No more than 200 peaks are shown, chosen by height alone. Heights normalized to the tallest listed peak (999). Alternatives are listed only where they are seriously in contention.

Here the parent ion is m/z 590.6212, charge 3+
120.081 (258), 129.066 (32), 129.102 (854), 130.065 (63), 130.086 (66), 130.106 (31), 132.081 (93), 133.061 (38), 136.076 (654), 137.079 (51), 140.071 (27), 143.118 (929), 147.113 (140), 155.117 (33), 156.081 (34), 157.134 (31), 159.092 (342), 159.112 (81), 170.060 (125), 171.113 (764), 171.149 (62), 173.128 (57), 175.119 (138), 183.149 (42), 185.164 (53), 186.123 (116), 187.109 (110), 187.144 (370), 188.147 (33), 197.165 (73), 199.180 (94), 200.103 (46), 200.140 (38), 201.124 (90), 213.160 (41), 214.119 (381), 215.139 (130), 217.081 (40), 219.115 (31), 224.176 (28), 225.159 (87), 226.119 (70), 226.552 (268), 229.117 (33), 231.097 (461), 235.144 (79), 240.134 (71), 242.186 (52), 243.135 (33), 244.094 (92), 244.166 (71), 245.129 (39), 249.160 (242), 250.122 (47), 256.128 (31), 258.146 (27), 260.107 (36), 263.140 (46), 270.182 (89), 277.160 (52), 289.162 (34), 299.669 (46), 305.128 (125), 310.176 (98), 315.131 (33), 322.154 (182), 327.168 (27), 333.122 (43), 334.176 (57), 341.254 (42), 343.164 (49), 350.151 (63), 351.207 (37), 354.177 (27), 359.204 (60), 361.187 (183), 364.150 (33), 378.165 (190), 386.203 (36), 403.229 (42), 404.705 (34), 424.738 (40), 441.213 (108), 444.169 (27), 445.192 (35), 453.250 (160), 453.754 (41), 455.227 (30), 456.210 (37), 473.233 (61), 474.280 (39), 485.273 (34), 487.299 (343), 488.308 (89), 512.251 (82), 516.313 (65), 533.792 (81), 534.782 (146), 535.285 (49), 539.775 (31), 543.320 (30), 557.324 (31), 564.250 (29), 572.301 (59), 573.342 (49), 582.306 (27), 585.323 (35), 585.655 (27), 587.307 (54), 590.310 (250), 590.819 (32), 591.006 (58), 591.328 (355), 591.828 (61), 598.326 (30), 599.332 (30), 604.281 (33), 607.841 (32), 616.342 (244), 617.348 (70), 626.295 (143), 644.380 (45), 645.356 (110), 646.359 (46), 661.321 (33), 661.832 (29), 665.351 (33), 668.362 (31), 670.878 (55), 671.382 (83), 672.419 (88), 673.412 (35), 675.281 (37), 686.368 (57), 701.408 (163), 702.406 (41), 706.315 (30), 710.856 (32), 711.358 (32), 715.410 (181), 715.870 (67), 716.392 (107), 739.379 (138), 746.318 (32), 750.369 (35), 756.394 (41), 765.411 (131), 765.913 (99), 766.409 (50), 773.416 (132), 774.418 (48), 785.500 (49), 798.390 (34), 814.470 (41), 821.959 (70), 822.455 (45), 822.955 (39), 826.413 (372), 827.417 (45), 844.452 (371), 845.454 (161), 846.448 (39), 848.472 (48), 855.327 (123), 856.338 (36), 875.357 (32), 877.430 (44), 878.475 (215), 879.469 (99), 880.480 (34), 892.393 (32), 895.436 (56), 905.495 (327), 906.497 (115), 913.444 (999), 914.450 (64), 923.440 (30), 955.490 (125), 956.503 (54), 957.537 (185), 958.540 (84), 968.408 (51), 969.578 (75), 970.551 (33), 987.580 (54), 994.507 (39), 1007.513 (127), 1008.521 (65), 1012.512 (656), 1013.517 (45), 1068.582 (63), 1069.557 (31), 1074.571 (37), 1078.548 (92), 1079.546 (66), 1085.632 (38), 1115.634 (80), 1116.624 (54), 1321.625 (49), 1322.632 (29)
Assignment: WYVDQAEYVEPSRK (prob. 99%)
Modifications: none
Theoretical neutral mass: 1768.8420 Da
Matched intensity: 20%
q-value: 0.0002
Protein's organism: Fervidobacterium pennivorans
Stretches of unproven order: W1-Y2, P11-R13
Marked peaks: 129.102: y1-H2O, 130.086: y1-NH3, 130.106: y1-H2O isotope, 136.076: Y immonium, 137.079: Y immonium isotope, 147.113: y1, 159.092: W immonium, 299.669: y5-H2O^2+, 322.154: a2, 350.151: b2, 487.299: y4, 539.775: y9^2+, 564.250: b4, 598.326: y5-H2O, 616.342: y5, 617.348: y5 isotope, 661.321: y11^2+, 675.281: b5-NH3, 710.856: y12^2+, 711.358: y12^2+ isotope, 715.410: y6, 746.318: b6-NH3, 875.357: b7-NH3, 878.475: y7, 1007.513: y8, 1008.521: y8 isotope, 1078.548: y9, 1079.546: y9 isotope
Looks chimeric with: KLVTDEKIAQELVER/3 at m/z 591.00, with 175.119: y1, 242.186: b2, 341.254: b3, 403.229: y3, 516.313: y4, 645.356: y5, 686.368: b6, 773.416: y6, 814.470: b7, 844.452: y7, 957.537: y8, 1085.632: y9

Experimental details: The sample was prepared from Fervidobacterium pennivorans DSM 9078. The sample: strain: DSM 9078; genome: CP003260. The protein sample was treated with trypsin for digestion. Analysis was carried out on Orbitrap Exploris 480.